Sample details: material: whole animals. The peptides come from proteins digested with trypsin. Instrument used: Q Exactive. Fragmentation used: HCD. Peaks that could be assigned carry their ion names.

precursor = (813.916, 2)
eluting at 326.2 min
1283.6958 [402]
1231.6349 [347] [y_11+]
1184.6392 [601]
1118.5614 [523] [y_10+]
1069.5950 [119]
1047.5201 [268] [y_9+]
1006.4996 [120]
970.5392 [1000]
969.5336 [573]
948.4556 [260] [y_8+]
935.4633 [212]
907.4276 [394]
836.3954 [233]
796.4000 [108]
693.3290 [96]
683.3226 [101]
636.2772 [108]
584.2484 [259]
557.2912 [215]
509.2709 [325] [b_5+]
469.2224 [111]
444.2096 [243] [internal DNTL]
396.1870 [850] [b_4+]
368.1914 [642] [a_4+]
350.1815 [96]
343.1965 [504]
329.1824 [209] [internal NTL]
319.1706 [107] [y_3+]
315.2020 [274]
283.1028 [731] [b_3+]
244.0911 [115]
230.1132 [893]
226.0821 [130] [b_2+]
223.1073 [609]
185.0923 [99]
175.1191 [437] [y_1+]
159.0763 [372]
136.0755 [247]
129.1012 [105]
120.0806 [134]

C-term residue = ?
R (arginine).

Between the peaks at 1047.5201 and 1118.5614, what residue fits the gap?
A difference of 71.0413 is observed; it matches alanine (A), residue mass 71.0371.

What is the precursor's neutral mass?
1625.817 Da = 2 × (m/z − 1.00728).

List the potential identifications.
* [-17.0265]-QNGIIAVDNTLWSGR, 99%
Looks chimeric with: TGAIVDVPVGEELLGR (2+, m/z 812.95): 159.08 is b_2+, 230.11 is b_3+, 343.20 is b_4+, 557.29 is b_6+, 969.53 is y_9+